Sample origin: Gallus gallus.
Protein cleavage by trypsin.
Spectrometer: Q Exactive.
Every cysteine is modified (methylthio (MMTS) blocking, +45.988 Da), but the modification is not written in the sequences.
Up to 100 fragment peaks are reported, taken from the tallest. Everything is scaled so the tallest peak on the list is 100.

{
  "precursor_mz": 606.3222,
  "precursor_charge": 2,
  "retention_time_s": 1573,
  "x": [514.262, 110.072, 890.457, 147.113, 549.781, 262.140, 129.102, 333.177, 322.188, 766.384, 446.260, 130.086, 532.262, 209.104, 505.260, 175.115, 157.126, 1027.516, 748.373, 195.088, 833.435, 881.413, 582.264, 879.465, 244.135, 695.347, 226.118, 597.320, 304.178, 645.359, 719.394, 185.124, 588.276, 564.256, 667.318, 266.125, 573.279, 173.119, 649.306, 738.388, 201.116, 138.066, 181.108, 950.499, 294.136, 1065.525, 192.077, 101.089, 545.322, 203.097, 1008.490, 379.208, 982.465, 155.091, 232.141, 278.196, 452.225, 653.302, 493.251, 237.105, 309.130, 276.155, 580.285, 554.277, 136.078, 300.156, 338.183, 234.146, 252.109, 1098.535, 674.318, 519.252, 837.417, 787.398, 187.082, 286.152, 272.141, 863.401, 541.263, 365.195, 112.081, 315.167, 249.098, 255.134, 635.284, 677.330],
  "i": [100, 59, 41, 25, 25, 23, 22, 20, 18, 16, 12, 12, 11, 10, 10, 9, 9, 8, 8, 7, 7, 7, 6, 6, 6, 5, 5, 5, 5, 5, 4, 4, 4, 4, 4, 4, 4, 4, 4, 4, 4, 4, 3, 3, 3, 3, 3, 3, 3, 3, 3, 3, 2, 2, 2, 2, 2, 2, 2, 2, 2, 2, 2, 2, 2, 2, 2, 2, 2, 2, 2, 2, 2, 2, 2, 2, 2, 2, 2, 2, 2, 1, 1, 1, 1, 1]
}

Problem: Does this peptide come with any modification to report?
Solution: No.

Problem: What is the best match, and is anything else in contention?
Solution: IAHGNSSVLADK
Confidence: confident, 99%

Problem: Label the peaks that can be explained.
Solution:
110.072: immonium H
129.102: y(1)-H2O
130.086: y(1)-NH3
147.113: y(1)
181.108: int(AH-CO)
195.088: int(HG)
209.104: int(AH)
262.140: y(2)
266.125: int(AHG)
300.156: int(LAD)
304.178: b(3)-H2O
309.130: int(HGN)
315.167: y(3)-H2O
322.188: b(3)
333.177: y(3)
379.208: b(4)
446.260: y(4)
493.251: b(5)
505.260: y(10)-H2O²⁺
514.262: y(10)²⁺
541.263: y(11)-NH3²⁺
549.781: y(11)²⁺
580.285: b(6)
597.320: parent-H2O²⁺
649.306: b(7)-H2O
667.318: b(7)
719.394: y(7)
738.388: a(8)
748.373: b(8)-H2O
766.384: b(8)
833.435: y(8)
879.465: b(9)
890.457: y(9)
950.499: b(10)
1027.516: y(10)
1065.525: b(11)

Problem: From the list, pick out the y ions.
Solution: y1, y2, y3, y4, y7, y8, y9, y10 and y11.